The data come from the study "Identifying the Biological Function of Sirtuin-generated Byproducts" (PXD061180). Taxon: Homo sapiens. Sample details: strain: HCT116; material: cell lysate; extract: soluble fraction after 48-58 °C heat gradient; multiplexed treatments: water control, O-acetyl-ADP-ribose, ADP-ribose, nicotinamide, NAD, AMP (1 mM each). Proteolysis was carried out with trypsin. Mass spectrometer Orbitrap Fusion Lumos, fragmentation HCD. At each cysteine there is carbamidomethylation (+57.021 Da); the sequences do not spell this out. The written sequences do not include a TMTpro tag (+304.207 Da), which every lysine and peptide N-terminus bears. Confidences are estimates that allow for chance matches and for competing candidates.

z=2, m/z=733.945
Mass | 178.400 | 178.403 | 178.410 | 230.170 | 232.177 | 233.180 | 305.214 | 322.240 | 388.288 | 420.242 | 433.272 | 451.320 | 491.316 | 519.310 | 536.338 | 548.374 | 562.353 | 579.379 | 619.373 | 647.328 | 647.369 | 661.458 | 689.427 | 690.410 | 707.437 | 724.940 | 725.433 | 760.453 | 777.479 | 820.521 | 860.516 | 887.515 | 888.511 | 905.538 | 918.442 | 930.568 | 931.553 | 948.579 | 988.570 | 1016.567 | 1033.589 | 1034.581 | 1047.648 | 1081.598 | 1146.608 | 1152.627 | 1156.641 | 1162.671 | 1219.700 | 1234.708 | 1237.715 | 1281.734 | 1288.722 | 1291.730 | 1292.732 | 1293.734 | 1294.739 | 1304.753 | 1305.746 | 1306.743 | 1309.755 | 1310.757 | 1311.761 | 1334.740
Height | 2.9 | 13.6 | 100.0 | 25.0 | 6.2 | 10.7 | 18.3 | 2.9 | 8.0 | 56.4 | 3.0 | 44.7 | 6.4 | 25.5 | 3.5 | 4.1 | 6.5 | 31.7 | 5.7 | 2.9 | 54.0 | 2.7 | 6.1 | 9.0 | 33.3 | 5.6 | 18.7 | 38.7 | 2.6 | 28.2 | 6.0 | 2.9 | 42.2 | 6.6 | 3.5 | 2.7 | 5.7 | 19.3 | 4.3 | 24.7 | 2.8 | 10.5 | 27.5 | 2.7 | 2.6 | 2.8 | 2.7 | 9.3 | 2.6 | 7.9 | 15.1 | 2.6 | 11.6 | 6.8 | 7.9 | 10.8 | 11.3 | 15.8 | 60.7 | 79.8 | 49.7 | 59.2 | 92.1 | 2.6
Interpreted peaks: 451.320 y1 | 579.379 y2 | 707.437 y3 | 820.521 y4 | 948.579 y5 | 1047.648 y6 | 420.242 b1 | 519.310 b2 | 647.369 b3 | 760.453 b4 | 888.511 b5 | 1016.567 b6 | 562.353 y2-NH3 | 689.427 y3-H2O | 690.410 y3-NH3 | 931.553 y5-NH3 | 491.316 a2 | 619.373 a3 | 860.516 a5 | 988.570 a6 | 724.940 prec-H2O^2+ | 725.433 prec-NH3^2+ | 305.214 intact tag
ID: DVQLQQK
Certainty: 99%
Modifications: only the fixed ones
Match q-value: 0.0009
Precursor neutral mass: 1465.875 Da